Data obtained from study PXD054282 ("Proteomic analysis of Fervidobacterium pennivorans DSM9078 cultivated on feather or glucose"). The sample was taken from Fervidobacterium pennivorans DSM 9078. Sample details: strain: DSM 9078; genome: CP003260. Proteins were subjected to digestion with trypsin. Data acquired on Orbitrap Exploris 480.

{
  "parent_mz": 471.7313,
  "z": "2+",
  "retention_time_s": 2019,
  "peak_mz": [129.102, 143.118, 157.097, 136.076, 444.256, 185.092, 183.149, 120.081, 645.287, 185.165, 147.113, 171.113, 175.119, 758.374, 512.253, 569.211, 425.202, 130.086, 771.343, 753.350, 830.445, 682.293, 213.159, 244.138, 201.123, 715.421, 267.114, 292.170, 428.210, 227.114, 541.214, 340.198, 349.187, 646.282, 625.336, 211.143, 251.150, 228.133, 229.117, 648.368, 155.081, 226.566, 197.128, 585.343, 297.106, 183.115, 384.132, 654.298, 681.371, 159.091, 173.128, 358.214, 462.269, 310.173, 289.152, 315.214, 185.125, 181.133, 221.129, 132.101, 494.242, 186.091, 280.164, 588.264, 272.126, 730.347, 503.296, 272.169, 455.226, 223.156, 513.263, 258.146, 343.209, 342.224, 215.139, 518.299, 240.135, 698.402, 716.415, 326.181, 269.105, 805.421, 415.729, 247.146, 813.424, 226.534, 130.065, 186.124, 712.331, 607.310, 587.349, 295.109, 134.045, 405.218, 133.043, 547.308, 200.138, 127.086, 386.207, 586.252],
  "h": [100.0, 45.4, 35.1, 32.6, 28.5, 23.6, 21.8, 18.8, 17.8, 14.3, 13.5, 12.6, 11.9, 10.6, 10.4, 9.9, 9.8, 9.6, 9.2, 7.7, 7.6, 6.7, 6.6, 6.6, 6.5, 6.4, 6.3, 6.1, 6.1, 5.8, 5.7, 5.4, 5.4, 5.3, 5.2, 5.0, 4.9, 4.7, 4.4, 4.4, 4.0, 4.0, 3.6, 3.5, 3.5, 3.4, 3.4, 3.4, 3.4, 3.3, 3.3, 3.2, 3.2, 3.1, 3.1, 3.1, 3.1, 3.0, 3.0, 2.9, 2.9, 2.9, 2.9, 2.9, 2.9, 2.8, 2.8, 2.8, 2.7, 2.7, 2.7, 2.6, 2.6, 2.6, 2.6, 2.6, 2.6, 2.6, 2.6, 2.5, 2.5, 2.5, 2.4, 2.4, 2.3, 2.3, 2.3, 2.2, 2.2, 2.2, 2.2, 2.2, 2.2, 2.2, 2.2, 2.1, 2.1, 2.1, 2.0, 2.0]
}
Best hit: SPIGYKYD
ID confidence: fairly high
Also possible: none in contention
Modified residues: none
Calculated monoisotopic mass: 941.4494 Da
Precursor error: -1.5 ppm
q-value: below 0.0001
From protein: Large ribosomal subunit protein uL30 (rpmD, H9UD79)
Residues: 11-18
Taxon: Fervidobacterium pennivorans
Measured neutral mass: 941.448 Da
Peptide ends: one end was not made by the enzyme
Residues whose order the peaks leave open: none
Labelled peaks: y1 134.045; immonium Y 136.076; a2 157.097; b2 185.092; b3-H2O 280.164; y2 297.106; int GYK 349.187; b7^2+ 405.218; y3 425.202; y7^2+ 428.210; int YKY 455.226; int IGYK 462.269; int GYKY 512.253; y4 588.264; y5 645.287; y6 758.374